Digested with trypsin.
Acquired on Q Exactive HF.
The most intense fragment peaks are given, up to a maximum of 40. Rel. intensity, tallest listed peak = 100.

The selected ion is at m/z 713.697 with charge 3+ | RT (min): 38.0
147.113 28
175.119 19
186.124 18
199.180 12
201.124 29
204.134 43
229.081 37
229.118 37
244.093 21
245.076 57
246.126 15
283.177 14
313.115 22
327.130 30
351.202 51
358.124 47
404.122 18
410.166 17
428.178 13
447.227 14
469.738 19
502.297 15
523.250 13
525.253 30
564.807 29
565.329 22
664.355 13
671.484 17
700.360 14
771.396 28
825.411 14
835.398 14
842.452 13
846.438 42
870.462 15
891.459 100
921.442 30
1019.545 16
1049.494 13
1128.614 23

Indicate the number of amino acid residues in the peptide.
20 residues.

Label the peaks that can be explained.
y1 +K at 147.113; y2 +G at 204.134; y3 +F at 351.202; y5 +TI at 565.329; y9 at 891.459; y10 +K at 1019.545; b2 +[Acetyl]-AD at 229.081; b3 +E at 358.124; b8 at 921.442; b9 +Q at 1049.494; b9++ at 525.253; y2-H2O at 186.124; int(EV-CO) at 201.124; int(EV) at 229.118; int(DE) at 245.076; int(KPG) at 283.177; int(PGGD) at 327.130; int(PGGDT) at 428.178

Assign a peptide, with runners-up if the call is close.
[Acetyl]-ADEVKQAHQAKPGGDTIFGK
Confidence: 0.99

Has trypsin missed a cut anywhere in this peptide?
The peptide has 1, after K5.

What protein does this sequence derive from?
HIT domain-containing protein (DPMN_033274, A0A9D4M5F1), residues 2 to 21 (other genes whose proteins hold it: 1).

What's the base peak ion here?
m/z 891.459 represents y9, namely the last 9 residues (PGGDTIFGK), charge 1+.